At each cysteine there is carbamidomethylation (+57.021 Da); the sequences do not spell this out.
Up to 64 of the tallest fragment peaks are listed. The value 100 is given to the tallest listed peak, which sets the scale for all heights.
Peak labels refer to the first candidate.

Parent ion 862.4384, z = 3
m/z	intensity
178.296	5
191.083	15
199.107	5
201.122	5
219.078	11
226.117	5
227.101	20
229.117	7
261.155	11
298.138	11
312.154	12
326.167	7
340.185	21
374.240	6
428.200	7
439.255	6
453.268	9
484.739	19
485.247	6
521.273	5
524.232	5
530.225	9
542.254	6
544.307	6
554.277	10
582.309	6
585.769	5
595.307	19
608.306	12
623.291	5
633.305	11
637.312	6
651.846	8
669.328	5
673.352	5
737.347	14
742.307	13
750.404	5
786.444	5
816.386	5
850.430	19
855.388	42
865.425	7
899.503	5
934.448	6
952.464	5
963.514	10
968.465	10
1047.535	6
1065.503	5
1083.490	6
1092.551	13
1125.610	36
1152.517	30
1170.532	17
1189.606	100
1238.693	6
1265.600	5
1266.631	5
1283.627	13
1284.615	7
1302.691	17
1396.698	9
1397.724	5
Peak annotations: y10+ = 1189.61; b8+ = 855.39; y10-CH4SO+ = 1125.61; b11-H2O+ = 1152.52; internal-LPE = 340.19; internal-PE = 227.10; y7+ = 850.43; y10++ = 595.31; y11+ = 1302.69; b11+ = 1170.53; a2+ = 191.08; y6+ = 737.35; b7+ = 742.31; y9+ = 1092.55; internal-PVD = 312.15; y5+ = 608.31; y2+ = 261.16; b2+ = 219.08; internal-PDLID = 554.28; y8+ = 963.51; b9+ = 968.47; b13+ = 1396.70; internal-ILPE = 453.27; b5+ = 530.23; y11++ = 651.85; internal-PDL = 326.17; internal-DL = 229.12; internal-PELIE = 582.31; internal-PDLI = 439.26; y3+ = 374.24; y11-CH4SO+ = 1238.69; internal-PVDPDL = 637.31; b10+ = 1083.49; y5-CH4SO+ = 544.31; b12-H2O+ = 1265.60; internal-PE-CO = 199.11; y4+ = 521.27; y6-CH4SO+ = 673.35; internal-SI = 201.12; internal-PVDPD = 524.23
Peptide matches:
* M[+15.9949]APVDPDLIDSILPELIESM[+15.9949]INK (99%)
Mods: oxidation on M1 and oxidation on M20
Calculated mass: 2584.3016 Da
Error: -3.2 ppm
Explained intensity: 78%
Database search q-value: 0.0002
Measured neutral mass: 2584.293 Da
Residues the ladder does not order: M1-A2, P3-D5, P6-D7, N22-K23

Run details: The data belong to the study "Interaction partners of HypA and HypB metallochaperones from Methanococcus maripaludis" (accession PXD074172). The specimen is from Methanococcus maripaludis. Sample conditions: material: Strep-Tactin affinity-purified protein complexes. Digestion protease: trypsin. Spectrometer: Orbitrap Fusion Lumos.